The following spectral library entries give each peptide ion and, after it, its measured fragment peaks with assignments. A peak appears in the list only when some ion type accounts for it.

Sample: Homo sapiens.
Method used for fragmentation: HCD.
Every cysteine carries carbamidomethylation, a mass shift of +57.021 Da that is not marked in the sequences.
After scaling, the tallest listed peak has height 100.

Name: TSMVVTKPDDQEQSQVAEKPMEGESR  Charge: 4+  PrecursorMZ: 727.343
161.092 44 a2
171.076 13 b2-H2O
171.148 8 int. VV-CO
175.118 10 y1
189.087 27 b2
199.144 10 int. VV
201.123 9 int. VT
203.121 31 int. MV-CO
212.139 10 int. TK-H2O
216.097 10 y4-NH3 2+
230.150 33 int. TK
231.116 15 int. MV
262.151 17 y2
302.117 37 b3-H2O
320.126 20 b3
391.199 11 y3
419.195 14 b4
448.212 13 y4
456.172 8 int. PDDQ
585.213 10 int. PDDQE
616.799 9 y11 2+
724.342 11 y13 2+
805.351 100 y7
933.434 18 y8
1062.478 11 y9
1071.468 8 y19-H2O 2+
1080.482 32 y19 2+
1133.524 29 y10
1232.577 15 y11
Est. probability: 99%

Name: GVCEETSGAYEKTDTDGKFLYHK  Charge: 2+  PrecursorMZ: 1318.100
110.071 32 H immonium
129.102 23 a2
133.043 23 C(cam) immonium
266.161 40 y2-H2O
284.171 77 y2
290.080 28 int. CE
301.129 27 int. YH
317.127 15 b3
419.123 28 int. CEE
447.234 46 y3
560.318 27 y4
707.386 27 y5
891.349 15 b9
892.503 88 y7
980.477 15 y17 2+
1030.999 19 y18 2+
1095.509 16 y19 2+
1108.578 39 y9
1223.596 18 y10
1231.057 19 y21-H2O 2+
1236.048 14 b22-H2O 2+
1240.058 20 y21 2+
1245.054 55 b22 2+
1306.644 13 y11-H2O
1309.101 100 precursor-H2O 2+
1324.648 33 y11
1452.745 30 y12
1527.625 36 b14
1581.785 21 y13
1743.703 54 b16
1872.917 20 y16
1959.945 17 y17
2188.973 12 b20
2352.035 21 b21
Est. probability: 99%

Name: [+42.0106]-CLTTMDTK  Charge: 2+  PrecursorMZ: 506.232
129.103 61 y1-H2O
130.087 19 y1-NH3
147.113 38 y1
175.055 61 a1
203.050 20 b1
230.153 19 y2-H2O
248.162 100 y2
288.140 37 a2
316.134 9 b2
345.180 10 y3-H2O
363.191 54 y3
399.172 17 b3-H2O
449.174 9 int. TTMD
494.232 22 y4
595.279 79 y5
696.325 54 y6
809.417 21 y7
Est. probability: 99%